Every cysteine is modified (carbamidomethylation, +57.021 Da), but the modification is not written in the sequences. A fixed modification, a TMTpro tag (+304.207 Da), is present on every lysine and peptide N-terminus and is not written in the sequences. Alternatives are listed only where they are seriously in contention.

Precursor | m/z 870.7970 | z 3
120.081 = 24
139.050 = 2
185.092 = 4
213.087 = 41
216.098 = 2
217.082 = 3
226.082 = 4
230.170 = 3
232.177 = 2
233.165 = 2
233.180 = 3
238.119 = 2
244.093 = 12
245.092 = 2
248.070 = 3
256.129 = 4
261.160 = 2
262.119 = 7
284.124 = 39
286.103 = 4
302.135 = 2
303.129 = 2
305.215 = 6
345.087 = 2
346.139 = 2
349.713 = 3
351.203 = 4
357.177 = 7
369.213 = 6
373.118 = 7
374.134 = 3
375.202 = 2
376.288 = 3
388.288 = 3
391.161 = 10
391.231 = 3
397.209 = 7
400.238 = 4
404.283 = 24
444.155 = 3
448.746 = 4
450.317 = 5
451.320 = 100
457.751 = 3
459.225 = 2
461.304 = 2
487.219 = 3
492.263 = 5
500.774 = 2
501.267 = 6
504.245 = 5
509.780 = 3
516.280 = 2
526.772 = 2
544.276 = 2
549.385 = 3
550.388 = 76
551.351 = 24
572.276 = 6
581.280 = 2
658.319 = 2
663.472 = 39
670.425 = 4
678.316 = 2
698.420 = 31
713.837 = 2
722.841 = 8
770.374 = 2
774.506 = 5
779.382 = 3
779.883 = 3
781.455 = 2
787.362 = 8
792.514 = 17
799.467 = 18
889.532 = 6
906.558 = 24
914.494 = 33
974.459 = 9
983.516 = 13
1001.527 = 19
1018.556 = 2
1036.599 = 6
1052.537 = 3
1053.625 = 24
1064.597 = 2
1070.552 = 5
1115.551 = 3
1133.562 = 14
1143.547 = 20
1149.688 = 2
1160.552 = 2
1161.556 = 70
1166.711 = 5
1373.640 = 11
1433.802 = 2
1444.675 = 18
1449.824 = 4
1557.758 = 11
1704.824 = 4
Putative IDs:
- VFFTDSCPDALFNELVK (confidence 99%)
Modifications: only the fixed ones; Error: -0.2 ppm; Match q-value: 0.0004; Source protein: Syntaxin-binding protein 1 (Stxbp1, O08599); Location: 104-120; Termini: one end was not made by the enzyme; Order taken from the database: P8-D9
Assigned peaks: immonium F (120.081) | int. PD-CO (185.092) | int. PD (213.087) | int. NE-CO (216.098) | int. TD (217.082) | int. NE-H2O (226.082) | int. LF-CO (233.165) | int. NE (244.093) | int. SC (248.070) | int. LF (261.160) | int. FN (262.119) | int. PDA (284.124) | whole tag (305.215) | int. NEL (357.177) | int. CPD (373.118) | int. LFN (375.202) | a1 (376.288) | int. FNE (391.161) | int. PDAL (397.209) | b1 (404.283) | int. CPDA (444.155) | y1 (451.320) | int. LFNE (504.245) | int. PDALF (544.276) | y2 (550.388) | b2 (551.351) | int. PDALFN (658.319) | y3 (663.472) | a3 (670.425) | b3 (698.420) | y4-H2O (774.506) | b4-H2O (781.455) | y4 (792.514) | b4 (799.467) | y5-NH3 (889.532) | y5 (906.558) | b5 (914.494) | b6-H2O (983.516) | b6 (1001.527) | y6-NH3 (1036.599) | y6 (1053.625) | a7 (1133.562) | b7-H2O (1143.547) | y7-NH3 (1149.688) | b7 (1161.556) | y7 (1166.711) | b9 (1373.640) | b10 (1444.675) | y10 (1449.824) | b11 (1557.758) | b12 (1704.824)

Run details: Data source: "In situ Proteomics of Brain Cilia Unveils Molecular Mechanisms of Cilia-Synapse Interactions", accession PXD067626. Sample organism: Mus musculus. Sample details: extract: streptavidin-enriched biotinylated proteins; fraction: fraction 8. Digestion protease: trypsin. The technique used to fragment the peptides was HCD.